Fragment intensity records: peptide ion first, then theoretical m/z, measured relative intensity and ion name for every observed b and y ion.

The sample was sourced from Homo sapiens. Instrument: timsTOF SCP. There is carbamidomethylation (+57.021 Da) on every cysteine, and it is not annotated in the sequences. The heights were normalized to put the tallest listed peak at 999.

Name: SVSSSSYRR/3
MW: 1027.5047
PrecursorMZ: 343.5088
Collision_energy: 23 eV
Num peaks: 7
378.193 561 y6²⁺
421.709 579 y7²⁺
471.244 394 y8²⁺
535.236 464 b6
581.315 237 y4
668.347 158 y5
755.379 999 y6

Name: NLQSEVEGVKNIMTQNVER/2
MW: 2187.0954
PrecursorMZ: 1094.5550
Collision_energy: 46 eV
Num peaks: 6
356.193 999 b3
517.273 193 y4
572.267 412 b5
671.336 254 b6
746.379 394 y6
877.420 614 y7

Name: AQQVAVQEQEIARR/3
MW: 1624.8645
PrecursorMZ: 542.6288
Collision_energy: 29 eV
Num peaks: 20
328.162 170 b3
386.725 72 y6²⁺
402.257 113 y3
427.230 109 b4
451.246 202 y7²⁺
498.267 102 b5
515.275 371 y8²⁺
515.341 49 y4
564.810 241 y9²⁺
600.328 366 y10²⁺
644.384 230 y5
649.862 999 y11²⁺
713.892 456 y12²⁺
772.442 83 y6
777.921 115 y13²⁺
854.437 124 b8
901.485 70 y7
1029.544 19 y8
1128.612 79 y9
1199.649 75 y10

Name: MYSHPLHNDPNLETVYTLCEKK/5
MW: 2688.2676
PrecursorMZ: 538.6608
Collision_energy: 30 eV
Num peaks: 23
275.208 999 y2
295.111 204 b2
382.143 389 b3
389.710 444 y6²⁺
404.250 407 y3
433.703 345 b7²⁺
471.242 314 y7²⁺
490.724 351 b8²⁺
519.202 55 b4
548.237 339 b9²⁺
564.281 296 y4
571.300 271 y9²⁺
596.764 333 b10²⁺
635.821 314 y10²⁺
653.785 567 b11²⁺
677.365 55 y5
710.327 216 b12²⁺
729.339 401 b6
778.413 333 y6
866.398 339 b7
941.476 308 y7
1040.545 426 y8
1497.762 55 y12

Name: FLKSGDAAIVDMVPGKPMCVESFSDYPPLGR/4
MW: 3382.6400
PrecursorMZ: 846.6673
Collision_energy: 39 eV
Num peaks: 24
261.160 398 b2
270.169 319 y5²⁺
345.224 371 y3
442.277 272 y4
452.250 392 b9²⁺
501.785 293 b10²⁺
539.330 999 y5
559.298 492 b11²⁺
624.818 141 b12²⁺
648.335 350 b6
674.352 356 b13²⁺
702.393 235 y6
719.372 47 b7
790.409 528 b8
817.420 188 y7
903.493 502 b9
904.452 303 y8
970.456 267 y17²⁺
1002.562 94 b10
1009.499 47 b19²⁺
1018.982 419 y18²⁺
1051.521 214 y9
1117.589 204 b11
1138.553 225 y10

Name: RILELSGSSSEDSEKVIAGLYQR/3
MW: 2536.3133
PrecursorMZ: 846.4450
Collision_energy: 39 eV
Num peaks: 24
383.277 223 b3
428.748 375 b8²⁺
466.241 107 y3
512.319 223 b4
524.319 426 y9²⁺
625.403 96 b5
632.356 233 y11²⁺
636.346 999 y5
689.870 223 y12²⁺
707.383 644 y6
712.435 172 b6
745.852 284 b14²⁺
754.391 385 y13²⁺
769.457 203 b7
809.900 177 b15²⁺
820.468 431 y7
841.423 350 y15²⁺
856.489 451 b8
859.434 396 b16²⁺
915.976 46 b17²⁺
919.536 142 y8
943.521 314 b9
951.494 254 b18²⁺
1274.622 91 b12

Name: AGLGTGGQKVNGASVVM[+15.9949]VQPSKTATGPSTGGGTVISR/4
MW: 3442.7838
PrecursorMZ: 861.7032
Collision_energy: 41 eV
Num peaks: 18
457.241 333 b6
474.303 706 y4
516.278 932 y11²⁺
544.788 626 y12²⁺
595.312 266 y13²⁺
599.812 759 b14²⁺
632.373 320 y6
689.394 426 y7
746.416 999 y8
837.444 133 y18²⁺
847.463 693 y9
869.484 253 b10
934.488 266 b20²⁺
934.495 240 y10
983.527 679 b11
1031.548 280 y11
1040.548 759 b12
1088.569 133 y12

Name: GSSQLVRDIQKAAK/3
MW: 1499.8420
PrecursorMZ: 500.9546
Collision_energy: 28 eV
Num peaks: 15
218.150 227 y2
289.187 344 y3
329.716 184 y6²⁺
360.151 81 b4
417.282 298 y4
422.220 216 b8²⁺
465.280 330 y8²⁺
473.235 177 b5
514.814 999 y9²⁺
545.341 287 y5
571.356 719 y10²⁺
635.385 595 y11²⁺
678.902 786 y12²⁺
728.405 337 b7
773.452 81 y7

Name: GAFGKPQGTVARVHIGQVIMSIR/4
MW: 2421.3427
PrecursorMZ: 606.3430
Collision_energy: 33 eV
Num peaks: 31
231.129 362 b5²⁺
276.134 549 b3
333.156 343 b4
372.195 331 b8²⁺
375.235 500 y3
461.251 69 b5
472.253 137 b10²⁺
506.276 999 y4
558.303 281 b6
585.823 468 b12²⁺
619.360 874 y5
626.863 287 y11²⁺
635.357 250 b13²⁺
686.362 325 b7
703.886 456 b14²⁺
704.914 618 y12²⁺
718.428 393 y6
743.383 381 b8
760.428 506 b15²⁺
788.939 250 b16²⁺
789.967 300 y14²⁺
840.491 387 y15²⁺
844.431 368 b9
846.487 362 y7
869.001 731 y16²⁺
902.502 181 b18²⁺
903.508 293 y8
933.031 275 y17²⁺
981.557 412 y18²⁺
1016.592 206 y9
1153.651 125 y10

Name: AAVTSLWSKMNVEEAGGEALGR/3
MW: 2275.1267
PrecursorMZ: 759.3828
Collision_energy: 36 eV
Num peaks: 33
242.150 579 b3
330.177 762 y7²⁺
343.198 503 b4
345.224 976 y3
365.696 488 y8²⁺
416.262 389 y4
430.217 541 y9²⁺
430.230 389 b5
494.738 175 y10²⁺
543.314 145 b6
545.304 595 y5
595.305 488 b11²⁺
602.326 602 y6
644.840 397 b12²⁺
659.347 999 y7
729.393 313 b7
730.384 320 y8
730.862 511 y14²⁺
774.378 503 y15²⁺
809.401 206 b15²⁺
816.425 747 b8
859.427 435 y9
867.417 496 y16²⁺
923.959 343 y17²⁺
944.520 137 b9
967.475 549 y18²⁺
988.469 297 y10
1017.999 488 y19²⁺
1075.560 503 b10
1087.538 496 y11
1189.603 297 b11
1201.581 305 y12
1332.621 420 y13

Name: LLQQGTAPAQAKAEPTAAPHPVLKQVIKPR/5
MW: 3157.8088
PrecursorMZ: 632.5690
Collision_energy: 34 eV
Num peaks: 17
227.175 694 b2
272.172 684 y2
355.234 472 b3
400.267 194 y3
513.351 999 y4
589.393 657 y10²⁺
612.419 971 y5
641.362 462 b6
657.922 703 y11²⁺
706.448 749 y12²⁺
740.478 879 y6
741.967 833 y13²⁺
828.009 83 y15²⁺
868.573 92 y7
876.536 897 y16²⁺
981.657 213 y8
1177.778 333 y10

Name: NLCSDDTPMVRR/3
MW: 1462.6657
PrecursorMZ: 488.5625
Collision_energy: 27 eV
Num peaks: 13
329.694 500 y5²⁺
331.220 395 y2
380.218 742 y6²⁺
388.165 354 b3
430.288 381 y3
437.732 243 y7²⁺
495.245 548 y8²⁺
538.761 985 y9²⁺
561.329 153 y4
618.777 999 y10²⁺
658.382 298 y5
675.319 278 y11²⁺
759.429 173 y6

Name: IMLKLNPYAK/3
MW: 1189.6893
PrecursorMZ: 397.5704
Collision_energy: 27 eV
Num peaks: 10
357.223 187 b6²⁺
381.213 58 y3
417.248 606 y7²⁺
473.790 406 y8²⁺
478.266 664 y4
486.311 625 b4
592.309 999 y5
705.393 554 y6
833.488 142 y7
946.572 284 y8